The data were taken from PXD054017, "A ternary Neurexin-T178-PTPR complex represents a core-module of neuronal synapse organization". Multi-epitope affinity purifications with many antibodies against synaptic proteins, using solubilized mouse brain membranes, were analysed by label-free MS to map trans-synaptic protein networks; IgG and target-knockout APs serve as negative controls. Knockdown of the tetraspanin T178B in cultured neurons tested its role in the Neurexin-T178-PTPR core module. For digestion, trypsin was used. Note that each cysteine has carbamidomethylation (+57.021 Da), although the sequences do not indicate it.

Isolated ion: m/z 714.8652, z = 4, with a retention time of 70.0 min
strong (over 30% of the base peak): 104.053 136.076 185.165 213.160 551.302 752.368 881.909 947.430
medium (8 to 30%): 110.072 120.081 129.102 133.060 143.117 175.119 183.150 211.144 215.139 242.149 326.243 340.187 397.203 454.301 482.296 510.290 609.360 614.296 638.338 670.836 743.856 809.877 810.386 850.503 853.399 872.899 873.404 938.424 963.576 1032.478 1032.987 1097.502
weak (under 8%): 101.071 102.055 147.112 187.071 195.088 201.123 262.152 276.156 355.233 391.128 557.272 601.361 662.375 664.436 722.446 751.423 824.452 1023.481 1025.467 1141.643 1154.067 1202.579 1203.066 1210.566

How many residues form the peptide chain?
It contains 25 residues.

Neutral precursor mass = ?
From (m/z − 1.00728) × 4 we get 2855.432 Da.

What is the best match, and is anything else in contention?
VILQPLEGIMGSDYINANYVDGYRR (0.99)

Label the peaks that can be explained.
175.119  y1
551.302  y4
276.156  y4^2+
557.272  y9^2+
614.296  y10^2+
670.836  y11^2+
752.368  y12^2+
809.877  y13^2+
853.399  y14^2+
881.909  y15^2+
947.430  y16^2+
1032.478  y18^2+
213.160  b2
326.243  b3
454.301  b4
664.436  b6
850.503  b8
963.576  b9
1025.467  y8-17
1210.566  y10-17
743.856  y12-17^2+
872.899  y15-18^2+
873.404  y15-17^2+
938.424  y16-18^2+
1023.481  y18-18^2+
185.165  a2
183.150  int PL-28
187.071  int EG
211.144  int PL
242.149  int LQ
340.187  int PLE
355.233  int ILQ
391.128  int MGSD
510.290  int PLEGI
101.071  imm Q
102.055  imm E
104.053  imm M
136.076  imm Y
1032.987  y18^2+ 13C